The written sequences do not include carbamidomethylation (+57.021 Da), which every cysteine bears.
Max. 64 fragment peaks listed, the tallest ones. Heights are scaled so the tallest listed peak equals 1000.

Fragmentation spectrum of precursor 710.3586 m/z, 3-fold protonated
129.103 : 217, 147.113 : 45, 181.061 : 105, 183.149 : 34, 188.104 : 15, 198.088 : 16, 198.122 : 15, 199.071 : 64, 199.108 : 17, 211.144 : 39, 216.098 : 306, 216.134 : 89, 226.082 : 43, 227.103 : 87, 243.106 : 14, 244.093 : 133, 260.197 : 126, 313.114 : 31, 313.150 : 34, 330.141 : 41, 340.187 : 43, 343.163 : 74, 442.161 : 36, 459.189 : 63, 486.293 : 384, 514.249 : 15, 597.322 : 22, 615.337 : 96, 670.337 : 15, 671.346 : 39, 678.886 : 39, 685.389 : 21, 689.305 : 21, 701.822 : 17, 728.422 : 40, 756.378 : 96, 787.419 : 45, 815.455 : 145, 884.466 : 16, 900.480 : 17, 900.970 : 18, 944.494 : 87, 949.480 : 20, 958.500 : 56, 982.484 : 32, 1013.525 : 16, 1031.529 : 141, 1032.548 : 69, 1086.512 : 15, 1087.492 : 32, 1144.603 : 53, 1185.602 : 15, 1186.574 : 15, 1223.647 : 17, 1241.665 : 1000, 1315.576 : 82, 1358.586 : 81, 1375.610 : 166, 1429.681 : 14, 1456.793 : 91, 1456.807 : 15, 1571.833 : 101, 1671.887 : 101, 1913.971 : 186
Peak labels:
147.113 → y1
260.197 → y2
486.293 → y4
615.337 → y5
728.422 → y6
815.455 → y7
944.494 → y8
1031.529 → y9
1144.603 → y10
1241.665 → y11
685.389 → y12 2+
1456.793 → y13
1571.833 → y14
900.480 → y16 2+
1913.971 → y17
216.098 → b2
330.141 → b3
459.189 → b4
129.103 → y1-H2O
597.322 → y5-H2O
1013.525 → y9-H2O
1223.647 → y11-H2O
198.088 → b2-H2O
199.071 → b2-NH3
313.114 → b3-NH3
442.161 → b4-NH3
188.104 → a2
183.149 → internal-PL-CO
198.122 → internal-SK-H2O
199.108 → internal-EP-CO
211.144 → internal-PL
216.134 → internal-SK
226.082 → internal-NE-H2O
227.103 → internal-EP
244.093 → internal-NE
340.187 → internal-IEP
343.163 → internal-NEV
514.249 → internal-PLSES
Proposed sequence: SQNEVDSKPLSESIEPEIK [secure, 99%]
Elemental formula: C90H149N23O36 | Bonds covered: 16 of 18 | Source protein: MICAL-like protein 1 isoform X1 (LOC113506105, A0A7E5WV98) | Taxon: Trichoplusia ni | Neutral mass: 2128.054 Da | Stretches of unproven order: S1-Q2, P16-E17

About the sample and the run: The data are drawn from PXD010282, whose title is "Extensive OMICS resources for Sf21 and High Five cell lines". Organisms in this study: Spodoptera frugiperda and Trichoplusia ni. Conditions of this sample: strain: High Five; material: cells; extract: tryptic peptides, high pH reversed-phase prefractionated; method: MaxQuant Andromeda peak list, HCD FTMS. The proteins had been digested by trypsin. Charge deconvolution was applied to those fragments whose charge was readable.